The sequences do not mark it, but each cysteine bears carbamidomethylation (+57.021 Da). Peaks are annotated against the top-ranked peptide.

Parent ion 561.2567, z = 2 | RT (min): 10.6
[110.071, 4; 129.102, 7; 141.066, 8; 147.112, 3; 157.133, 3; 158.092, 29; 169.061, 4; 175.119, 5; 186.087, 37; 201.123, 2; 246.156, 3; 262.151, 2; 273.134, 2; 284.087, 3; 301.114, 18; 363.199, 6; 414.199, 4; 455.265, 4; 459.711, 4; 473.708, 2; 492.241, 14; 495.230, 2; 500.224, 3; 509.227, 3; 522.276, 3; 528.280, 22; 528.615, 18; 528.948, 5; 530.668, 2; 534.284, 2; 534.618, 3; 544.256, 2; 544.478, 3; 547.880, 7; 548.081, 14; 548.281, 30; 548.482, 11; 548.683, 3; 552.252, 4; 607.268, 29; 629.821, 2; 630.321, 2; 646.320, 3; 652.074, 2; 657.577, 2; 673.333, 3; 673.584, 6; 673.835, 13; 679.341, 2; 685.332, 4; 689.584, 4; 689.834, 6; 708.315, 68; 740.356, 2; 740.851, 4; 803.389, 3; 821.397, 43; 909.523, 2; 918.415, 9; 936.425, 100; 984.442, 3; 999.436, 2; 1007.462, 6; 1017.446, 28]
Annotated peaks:
a2+ 158.09
b2-NH3+ 169.06
y1+ 175.12
b2+ 186.09
y2+ 262.15
b3-NH3+ 284.09
b3+ 301.11
y3+ 363.20
b4+ 414.20
y8-H2O++ 459.71
y4+ 492.24
y9-H2O++ 495.23
precursor-H2O++ 552.25
y5+ 607.27
y6+ 708.32
y7-H2O+ 803.39
y7+ 821.40
y8-H2O+ 918.42
y8+ 936.43
y9+ 1007.46
Rank 1: NADLTDETSR, 0.99
Modifications: none | Chemical formula: C43H72N14O21 | Monoisotopic mass: 1120.4996 Da | Error: -0.7 ppm | Matched intensity: 60% | Precursor neutral mass: 1120.499 Da

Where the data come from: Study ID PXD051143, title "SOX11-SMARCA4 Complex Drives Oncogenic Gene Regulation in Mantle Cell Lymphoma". Origin (species): Homo sapiens. Conditions of this sample: strain: JVM2; material: nuclear protein extract; genotype: BioID2-SOX11 fusion; treatment: doxycycline 0.1 ug/mL and biotin 50 uM; time: 24 h; extract: streptavidin pull-down of biotinylated proteins. Proteolysis: trypsin. Spectra were recorded on Orbitrap Fusion Lumos using HCD fragmentation.